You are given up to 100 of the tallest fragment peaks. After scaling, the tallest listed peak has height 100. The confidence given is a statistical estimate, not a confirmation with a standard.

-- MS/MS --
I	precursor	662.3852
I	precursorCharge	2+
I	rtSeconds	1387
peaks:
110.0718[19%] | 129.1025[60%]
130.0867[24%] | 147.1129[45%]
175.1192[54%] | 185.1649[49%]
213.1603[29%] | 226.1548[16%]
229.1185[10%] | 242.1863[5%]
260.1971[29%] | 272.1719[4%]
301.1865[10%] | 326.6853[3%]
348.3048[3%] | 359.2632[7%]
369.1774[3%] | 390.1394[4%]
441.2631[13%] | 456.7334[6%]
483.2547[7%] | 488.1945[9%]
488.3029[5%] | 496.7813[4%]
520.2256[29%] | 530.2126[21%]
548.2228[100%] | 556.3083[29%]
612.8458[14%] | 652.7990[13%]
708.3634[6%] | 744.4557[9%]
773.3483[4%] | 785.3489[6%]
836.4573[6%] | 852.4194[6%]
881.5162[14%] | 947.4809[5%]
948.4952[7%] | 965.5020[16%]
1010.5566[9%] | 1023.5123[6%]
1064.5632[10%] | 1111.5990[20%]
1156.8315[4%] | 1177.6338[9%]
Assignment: VLTEHQKEVLK
Certainty: 0.99
Mods: none; Elemental formula: C59H102N16O18; Mass error: +0.0 ppm; Explained intensity: 60%; Cleavages seen: 10 of 10; Protein: Telomere-associated protein RIF1 (Rif1, Q6PR54); Neutral mass: 1322.756 Da
Peak labels: 110.0718 Imm-H, 129.1025 y1-H2O, 130.0867 y1-NH3, 147.1129 y1, 185.1649 a2, 213.1603 b2, 229.1185 int EV, 242.1863 y2-H2O, 260.1971 y2, 359.2632 y3, 441.2631 y7(2+), 483.2547 b8(2+), 488.3029 y4, 496.7813 y8-H2O(2+), 556.3083 y9(2+), 612.8458 y10(2+), 708.3634 b6, 744.4557 y6, 836.4573 b7, 881.5162 y7, 947.4809 b8-H2O, 965.5020 b8, 1010.5566 y8, 1064.5632 b9, 1111.5990 y9, 1177.6338 b10

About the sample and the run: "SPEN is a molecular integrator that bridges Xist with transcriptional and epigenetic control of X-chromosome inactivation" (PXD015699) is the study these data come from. Source organism: Mus musculus. Experimental condition: material: nuclear extract; extract: GFP-trap immunoprecipitate. The sample was digested using trypsin. Spectra were recorded on Q Exactive HF-X using HCD fragmentation.